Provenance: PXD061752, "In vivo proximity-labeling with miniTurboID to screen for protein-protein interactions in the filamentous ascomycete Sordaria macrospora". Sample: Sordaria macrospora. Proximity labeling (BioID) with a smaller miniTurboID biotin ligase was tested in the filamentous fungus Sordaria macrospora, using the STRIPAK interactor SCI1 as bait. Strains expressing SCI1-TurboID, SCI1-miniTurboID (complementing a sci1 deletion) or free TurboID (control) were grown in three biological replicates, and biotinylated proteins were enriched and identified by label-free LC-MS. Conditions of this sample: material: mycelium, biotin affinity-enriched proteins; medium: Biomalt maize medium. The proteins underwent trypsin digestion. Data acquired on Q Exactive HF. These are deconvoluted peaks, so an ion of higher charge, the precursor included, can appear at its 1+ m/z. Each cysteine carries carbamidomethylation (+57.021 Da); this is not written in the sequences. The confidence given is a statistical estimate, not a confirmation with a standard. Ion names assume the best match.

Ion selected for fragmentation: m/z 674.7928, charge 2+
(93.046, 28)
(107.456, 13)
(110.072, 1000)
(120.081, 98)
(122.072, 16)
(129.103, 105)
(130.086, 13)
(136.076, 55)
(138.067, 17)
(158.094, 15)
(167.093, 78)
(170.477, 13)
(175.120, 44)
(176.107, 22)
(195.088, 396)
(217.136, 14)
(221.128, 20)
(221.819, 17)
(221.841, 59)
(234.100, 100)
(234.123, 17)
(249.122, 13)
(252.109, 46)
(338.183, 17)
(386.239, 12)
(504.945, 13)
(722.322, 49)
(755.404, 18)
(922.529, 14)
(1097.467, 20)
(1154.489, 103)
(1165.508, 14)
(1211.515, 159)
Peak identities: 175.120 = y1; 722.322 = y8; 1097.467 = y13; 1154.489 = y14; 1211.515 = y15; 195.088 = b2; 252.109 = b3; 158.094 = y1-NH3; 234.100 = b3-H2O; 167.093 = a2; 110.072 = imm H; 120.081 = imm F
Putative IDs:
  HGGGGGGFGGGGFGS[Formyl]R, less likely, 35%
Observed mass: 1347.571 Da